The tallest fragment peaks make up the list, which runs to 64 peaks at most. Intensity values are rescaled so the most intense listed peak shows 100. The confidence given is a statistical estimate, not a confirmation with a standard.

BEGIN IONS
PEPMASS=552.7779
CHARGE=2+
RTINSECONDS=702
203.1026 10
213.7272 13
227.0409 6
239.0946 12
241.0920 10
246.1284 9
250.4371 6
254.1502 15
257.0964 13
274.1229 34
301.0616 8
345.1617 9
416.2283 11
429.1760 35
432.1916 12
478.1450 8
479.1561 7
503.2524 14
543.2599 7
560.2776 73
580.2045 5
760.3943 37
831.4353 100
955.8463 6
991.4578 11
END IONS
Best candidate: LC[+57.0215]AK[+72.0211]GSGPSR
How sure: 90%
Modifications: carbamidomethylation on C2 and lactylation on K4 | Chemical formula: C44H77N15O16S | Intensity explained: 67% | Bond coverage: 6 of 9 | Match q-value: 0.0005 | Protein match: DNA damage-binding protein 2 (DDB2, Q92466) | Species: Homo sapiens | Measured neutral mass: 1103.541 Da | Order not shown by the fragments: G7-R10
Fragment matches: 416.2283 = y4, 503.2524 = y5, 560.2776 = y6, 760.3943 = y7, 831.4353 = y8, 991.4578 = y9, 274.1229 = b2, 345.1617 = b3, 543.2599 = y6-NH3, 246.1284 = a2, 432.1916 = C[+57.0215]AK[+72.0211] internal

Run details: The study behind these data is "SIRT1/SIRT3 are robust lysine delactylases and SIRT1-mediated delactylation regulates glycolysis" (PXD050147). The sample was taken from Homo sapiens. Conditions of this sample: strain: HepG2; material: cells; health: hepatoblastoma; genotype: wild type; extract: lysine lactylation peptide enrichment (pan anti-Kla). The digestion used trypsin. Acquisition: HCD on Q Exactive HF.